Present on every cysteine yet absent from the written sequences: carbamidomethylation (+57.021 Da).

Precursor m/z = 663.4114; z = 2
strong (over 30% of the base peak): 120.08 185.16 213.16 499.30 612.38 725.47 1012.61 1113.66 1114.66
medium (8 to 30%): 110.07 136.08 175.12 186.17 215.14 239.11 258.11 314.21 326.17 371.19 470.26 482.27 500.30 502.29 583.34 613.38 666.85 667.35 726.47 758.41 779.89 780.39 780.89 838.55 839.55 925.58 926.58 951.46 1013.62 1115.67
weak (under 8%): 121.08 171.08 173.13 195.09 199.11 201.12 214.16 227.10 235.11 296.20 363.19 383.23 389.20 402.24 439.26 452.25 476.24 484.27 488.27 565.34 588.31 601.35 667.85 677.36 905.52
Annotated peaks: y1 175.12, y3 389.20, y4 488.27, y5 601.35, y10 1113.66, b2 213.16, b3 326.17, b5 583.34, b7 725.47, b8 838.55, y2-H2O 258.11, y3-H2O 371.19, y4-H2O 470.26, b2-H2O 195.09, b5-H2O 565.34, a2 185.16, b8 iso1 839.55, y10 iso1 1114.66
Proposed peptide: [Acetyl]-GLLKEAALVLTR
Reliability: 99%
Close rivals: nothing close
Modifications: acetylation on the N-terminus
Calculated monoisotopic mass: 1324.8078 Da
Mass error: +0.3 ppm
Bonds covered: 7 of 11
Protein: A-kinase anchor protein SPHKAP (SPHKAP, Q2M3C7)
Taxon: Homo sapiens
Measured neutral mass: 1324.808 Da
Order not fixed by the main ion series: G1-L2, K4-E5, L10-T11

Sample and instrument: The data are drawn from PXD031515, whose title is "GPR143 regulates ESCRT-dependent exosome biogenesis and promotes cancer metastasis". The specimen is from Homo sapiens. Instrument of acquisition: Q Exactive. Expect fragment mass errors of up to 0.5 m/z.